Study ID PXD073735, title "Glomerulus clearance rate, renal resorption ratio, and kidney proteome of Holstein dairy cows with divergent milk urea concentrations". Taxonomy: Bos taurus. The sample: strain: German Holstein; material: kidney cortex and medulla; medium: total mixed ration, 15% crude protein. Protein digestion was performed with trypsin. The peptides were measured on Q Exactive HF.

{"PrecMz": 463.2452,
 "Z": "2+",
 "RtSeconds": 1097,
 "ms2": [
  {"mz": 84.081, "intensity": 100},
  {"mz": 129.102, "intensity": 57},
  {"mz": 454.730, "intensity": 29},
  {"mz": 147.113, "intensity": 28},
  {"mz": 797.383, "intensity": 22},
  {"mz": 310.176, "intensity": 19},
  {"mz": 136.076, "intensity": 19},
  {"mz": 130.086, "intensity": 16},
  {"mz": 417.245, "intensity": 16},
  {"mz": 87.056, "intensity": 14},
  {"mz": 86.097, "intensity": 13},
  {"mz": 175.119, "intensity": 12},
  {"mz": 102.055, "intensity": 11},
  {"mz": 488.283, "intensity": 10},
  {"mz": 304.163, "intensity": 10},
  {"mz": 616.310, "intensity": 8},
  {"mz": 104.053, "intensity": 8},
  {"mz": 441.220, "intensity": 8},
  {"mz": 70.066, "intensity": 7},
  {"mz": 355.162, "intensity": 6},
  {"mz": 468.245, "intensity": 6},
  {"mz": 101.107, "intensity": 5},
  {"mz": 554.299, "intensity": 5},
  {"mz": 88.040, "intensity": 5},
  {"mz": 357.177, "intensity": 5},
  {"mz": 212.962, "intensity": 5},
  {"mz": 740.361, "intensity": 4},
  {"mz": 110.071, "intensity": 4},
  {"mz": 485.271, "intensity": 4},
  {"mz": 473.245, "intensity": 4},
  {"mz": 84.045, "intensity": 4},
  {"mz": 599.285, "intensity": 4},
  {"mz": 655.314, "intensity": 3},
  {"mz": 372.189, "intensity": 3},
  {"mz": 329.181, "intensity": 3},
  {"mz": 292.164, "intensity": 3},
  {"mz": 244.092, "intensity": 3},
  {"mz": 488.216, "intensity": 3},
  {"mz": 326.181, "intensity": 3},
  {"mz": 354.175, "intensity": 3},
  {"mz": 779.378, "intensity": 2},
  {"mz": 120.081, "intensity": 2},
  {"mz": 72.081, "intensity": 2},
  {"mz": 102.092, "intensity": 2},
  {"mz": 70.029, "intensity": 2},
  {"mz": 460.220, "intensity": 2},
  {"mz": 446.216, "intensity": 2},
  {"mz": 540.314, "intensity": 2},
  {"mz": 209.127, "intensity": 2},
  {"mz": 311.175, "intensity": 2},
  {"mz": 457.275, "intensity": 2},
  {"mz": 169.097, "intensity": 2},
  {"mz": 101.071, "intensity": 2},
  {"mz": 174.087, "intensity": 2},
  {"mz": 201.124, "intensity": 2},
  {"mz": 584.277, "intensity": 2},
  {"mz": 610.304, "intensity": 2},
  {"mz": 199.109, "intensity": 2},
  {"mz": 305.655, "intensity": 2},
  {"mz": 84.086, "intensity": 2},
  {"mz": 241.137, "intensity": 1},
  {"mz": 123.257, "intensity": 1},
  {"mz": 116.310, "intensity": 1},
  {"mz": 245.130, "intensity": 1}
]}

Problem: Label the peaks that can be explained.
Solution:
K-NH3 immonium 84.081
L/I immonium 86.097
D immonium 88.040
a1 101.107
M immonium 104.053
y1-H2O 129.102
y1-NH3 130.086
Y immonium 136.076
y1 147.113
b2-NH3 169.097
int. GAD 244.092
int. IM 245.130
y2-H2O 292.164
y2 310.176
b4-H2O 354.175
b4-NH3 355.162
int. GADI 357.177
b4 372.189
y3 441.220
prec-NH3²⁺ 454.730
a5 457.275
b5-NH3 468.245
b5 485.271
y4 554.299
b6-NH3 599.285
b6 616.310
y6 740.361
b7 779.378
y7 797.383

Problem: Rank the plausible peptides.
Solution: KGADIMYK
Estimated probability: 0.99
Looks chimeric with: NSRPEANEALER (3+, m/z 462.56): y1 175.119, y2 304.163, y3 417.245, y4 488.283, b5 584.277, b6 655.314